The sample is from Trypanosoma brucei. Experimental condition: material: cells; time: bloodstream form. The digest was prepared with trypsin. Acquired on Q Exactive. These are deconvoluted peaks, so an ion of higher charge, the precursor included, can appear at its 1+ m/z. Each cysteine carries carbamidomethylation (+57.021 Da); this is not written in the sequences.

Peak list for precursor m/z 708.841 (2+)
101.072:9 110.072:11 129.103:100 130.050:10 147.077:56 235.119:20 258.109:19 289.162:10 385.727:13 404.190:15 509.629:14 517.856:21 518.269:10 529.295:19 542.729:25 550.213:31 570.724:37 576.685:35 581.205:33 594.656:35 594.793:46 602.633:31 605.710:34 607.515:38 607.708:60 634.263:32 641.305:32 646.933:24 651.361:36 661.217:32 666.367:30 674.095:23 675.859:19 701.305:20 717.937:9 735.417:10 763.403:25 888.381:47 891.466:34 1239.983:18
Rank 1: KLESAPHQYSEQ
Conf.: 90%
Monoisotopic mass: 1415.6681 Da
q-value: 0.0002
Taxon: Trypanosoma brucei
Observed mass: 1415.667 Da
Stretches of unproven order: K1-A5, P6-H7, Y9-E11
Peak annotations:
- 101.07: Q immonium
- 110.07: H immonium
- 130.05: y1-17
- 147.08: y1
- 258.11: y2-18
- 529.30: b5
- 735.42: a7
- 763.40: b7
- 888.38: y7
- 891.47: b8